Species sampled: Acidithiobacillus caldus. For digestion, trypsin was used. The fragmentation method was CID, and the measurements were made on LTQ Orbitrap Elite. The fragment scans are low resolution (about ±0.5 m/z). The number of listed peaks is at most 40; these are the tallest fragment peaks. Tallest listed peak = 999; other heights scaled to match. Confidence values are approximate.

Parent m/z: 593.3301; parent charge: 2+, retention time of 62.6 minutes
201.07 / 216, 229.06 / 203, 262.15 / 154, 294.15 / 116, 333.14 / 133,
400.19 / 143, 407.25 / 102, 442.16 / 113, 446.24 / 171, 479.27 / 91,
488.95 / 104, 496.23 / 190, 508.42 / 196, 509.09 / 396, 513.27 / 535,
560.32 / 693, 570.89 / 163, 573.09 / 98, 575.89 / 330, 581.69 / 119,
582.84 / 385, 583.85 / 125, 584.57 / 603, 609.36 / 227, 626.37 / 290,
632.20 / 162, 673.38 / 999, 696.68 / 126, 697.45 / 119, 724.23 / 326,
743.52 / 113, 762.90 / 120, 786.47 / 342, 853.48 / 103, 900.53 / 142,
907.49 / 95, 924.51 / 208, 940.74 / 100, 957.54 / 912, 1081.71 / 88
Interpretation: DLGNLLNLADK - secure
Monoisotopic mass: 1184.6401 Da | Precursor error: +4.7 ppm | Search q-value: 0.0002 | Source protein: Chaperone protein ClpB (clpB, A0A1E7YLA4)
Assignments:
| m/z | ion |
|---|---|
| 201.07 | a(2) |
| 229.06 | b(2) |
| 262.15 | y(2) |
| 333.14 | y(3) |
| 400.19 | b(4) |
| 446.24 | y(4) |
| 479.27 | y(9)(2+) |
| 496.23 | b(5)-NH3 |
| 513.27 | b(5) |
| 560.32 | y(5) |
| 584.57 | precursor-H2O(2+) |
| 609.36 | b(6)-NH3 |
| 626.37 | b(6) |
| 673.38 | y(6) |
| 786.47 | y(7) |
| 853.48 | b(8) |
| 900.53 | y(8) |
| 907.49 | b(9)-NH3 |
| 924.51 | b(9) |
| 957.54 | y(9) |